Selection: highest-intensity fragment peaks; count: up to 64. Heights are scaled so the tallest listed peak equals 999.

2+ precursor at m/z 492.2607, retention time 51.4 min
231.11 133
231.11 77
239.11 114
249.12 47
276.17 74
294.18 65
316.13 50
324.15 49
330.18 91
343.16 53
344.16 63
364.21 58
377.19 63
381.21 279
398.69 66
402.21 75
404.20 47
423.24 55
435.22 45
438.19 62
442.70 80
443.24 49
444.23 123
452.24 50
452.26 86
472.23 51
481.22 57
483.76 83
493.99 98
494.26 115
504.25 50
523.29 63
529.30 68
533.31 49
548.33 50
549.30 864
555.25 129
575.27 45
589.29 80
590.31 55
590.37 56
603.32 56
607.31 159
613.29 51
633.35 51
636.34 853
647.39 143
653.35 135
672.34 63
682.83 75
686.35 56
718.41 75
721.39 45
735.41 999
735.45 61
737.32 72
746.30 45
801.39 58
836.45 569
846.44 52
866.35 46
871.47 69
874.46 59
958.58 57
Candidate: FTVSPASFK
Probability: 0.99
Chemical formula: C47H70N10O13; Calculated mass: 982.5124 Da; Precursor error: -5.6 ppm; Backbone bonds with an ion: 6 of 8; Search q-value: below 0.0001; Protein's organism: Flavobacterium johnsoniae
Labelled peaks:
| m/z | ion |
|---|---|
| 231.11 | b2-H2O |
| 249.12 | b2 |
| 276.17 | y2-H2O |
| 294.18 | y2 |
| 330.18 | b3-H2O |
| 343.16 | internal SPAS |
| 381.21 | y3 |
| 435.22 | b4 |
| 483.76 | parent-NH3 2+ |
| 549.30 | y5 |
| 603.32 | b6 |
| 636.34 | y6 |
| 672.34 | b7-H2O |
| 735.41 | y7 |
| 836.45 | y8 |

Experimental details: organism=Flavobacterium johnsoniae. The sample: medium: CYE medium. The protease used was trypsin. Instrument = timsTOF Pro.